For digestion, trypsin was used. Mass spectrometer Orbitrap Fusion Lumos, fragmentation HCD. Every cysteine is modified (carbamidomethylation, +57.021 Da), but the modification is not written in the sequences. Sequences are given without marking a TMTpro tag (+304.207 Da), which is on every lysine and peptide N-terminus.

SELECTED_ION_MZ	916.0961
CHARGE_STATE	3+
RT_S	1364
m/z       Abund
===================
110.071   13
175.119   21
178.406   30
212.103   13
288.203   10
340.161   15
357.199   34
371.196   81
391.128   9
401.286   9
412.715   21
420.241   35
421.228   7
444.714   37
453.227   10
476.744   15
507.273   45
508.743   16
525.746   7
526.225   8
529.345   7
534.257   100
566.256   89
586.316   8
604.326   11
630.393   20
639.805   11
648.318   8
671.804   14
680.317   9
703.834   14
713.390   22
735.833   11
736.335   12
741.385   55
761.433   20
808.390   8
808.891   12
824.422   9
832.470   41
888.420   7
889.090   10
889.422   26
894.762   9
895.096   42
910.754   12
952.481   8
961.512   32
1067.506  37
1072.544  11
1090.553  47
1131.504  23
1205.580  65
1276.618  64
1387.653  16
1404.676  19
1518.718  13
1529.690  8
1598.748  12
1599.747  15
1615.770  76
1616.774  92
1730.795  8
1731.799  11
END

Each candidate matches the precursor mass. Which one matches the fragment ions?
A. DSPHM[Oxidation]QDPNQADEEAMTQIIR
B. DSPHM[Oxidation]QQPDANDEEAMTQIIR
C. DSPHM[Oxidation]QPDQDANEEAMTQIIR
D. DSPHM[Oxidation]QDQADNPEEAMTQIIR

It is A, DSPHM[Oxidation]QDPNQADEEAMTQIIR. b and y ions with a match: 28 for A, 19 for B, 20 for C and 22 for D.

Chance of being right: 99%
Identified fragments: immonium H (110.071), y1 (175.119), int PN (212.103), y2 (288.203), int PNQ (340.161), b4++ (371.196), int M[Oxidation]QD (391.128), y3 (401.286), b1 (420.241), b5++ (444.714), b2 (507.273), b6++ (508.743), int PNQAD (526.225), y4 (529.345), b7++ (566.256), b3-H2O (586.316), b3 (604.326), y5 (630.393), b9++ (671.804), a4 (713.390), b10++ (735.833), b10++ iso1 (736.335), b4 (741.385), y6 (761.433), y14++ (808.390), y14++ iso1 (808.891), b5-CH4SO (824.422), y7 (832.470), b5 (888.420), p-CH4SO+++ (894.762), b6-CH4SO (952.481), y8 (961.512), b7-CH4SO (1067.506), y9-H2O (1072.544), y9 (1090.553), b7 (1131.504), y10 (1205.580), y11 (1276.618), y12-NH3 (1387.653), y12 (1404.676), y13 (1518.718), y14-NH3 (1598.748), y14-NH3 iso1 (1599.747), y14 (1615.770), y14 iso1 (1616.774), y15 (1730.795), y15 iso1 (1731.799)